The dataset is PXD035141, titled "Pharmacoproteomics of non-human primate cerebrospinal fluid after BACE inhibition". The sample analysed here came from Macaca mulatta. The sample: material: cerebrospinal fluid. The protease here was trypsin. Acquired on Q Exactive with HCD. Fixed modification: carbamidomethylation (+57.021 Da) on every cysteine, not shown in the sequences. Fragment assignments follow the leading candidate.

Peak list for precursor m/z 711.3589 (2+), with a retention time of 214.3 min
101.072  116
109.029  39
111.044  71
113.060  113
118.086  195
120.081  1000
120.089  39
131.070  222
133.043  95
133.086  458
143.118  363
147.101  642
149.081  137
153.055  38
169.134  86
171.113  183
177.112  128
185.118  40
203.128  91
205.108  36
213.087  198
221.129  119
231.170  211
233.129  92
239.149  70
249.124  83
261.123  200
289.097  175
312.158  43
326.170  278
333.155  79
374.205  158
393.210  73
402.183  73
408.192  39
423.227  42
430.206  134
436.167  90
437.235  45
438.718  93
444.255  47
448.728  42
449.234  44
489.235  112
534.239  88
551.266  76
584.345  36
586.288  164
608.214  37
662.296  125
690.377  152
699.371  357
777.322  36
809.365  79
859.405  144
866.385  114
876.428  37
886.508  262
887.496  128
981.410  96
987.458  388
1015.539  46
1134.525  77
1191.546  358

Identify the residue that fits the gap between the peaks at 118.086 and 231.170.
A difference of 113.084 is observed; it matches leucine or isoleucine (L/I), residue mass 113.084.

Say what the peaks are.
[(101.072, "imm. Q"), (118.086, "y(1)"), (120.081, "imm. F"), (133.043, "imm. C(cam)"), (213.087, "b(2)"), (231.170, "y(2)"), (326.170, "b(3)"), (333.155, "internal-QFG"), (374.205, "internal-LPY"), (402.183, "internal-ICQ"), (423.227, "b(4)"), (436.167, "internal-CQF"), (534.239, "internal-PYIC"), (584.345, "internal-PLPYI"), (586.288, "b(5)"), (662.296, "internal-PYICQ"), (699.371, "b(6)"), (809.365, "internal-PYICQF"), (859.405, "b(7)"), (987.458, "b(8)"), (1134.525, "b(9)"), (1191.546, "b(10)")]

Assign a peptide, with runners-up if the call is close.
DPLPYICQFGIV
Estimated confidence: high, 98%
Other possibilities: none found

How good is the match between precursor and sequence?
theoretical_mz=711.3603; error=-2.0 ppm.

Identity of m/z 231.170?
m/z 231.170 is identified as y(2), representing the last 2 residues (IV), charge 1+.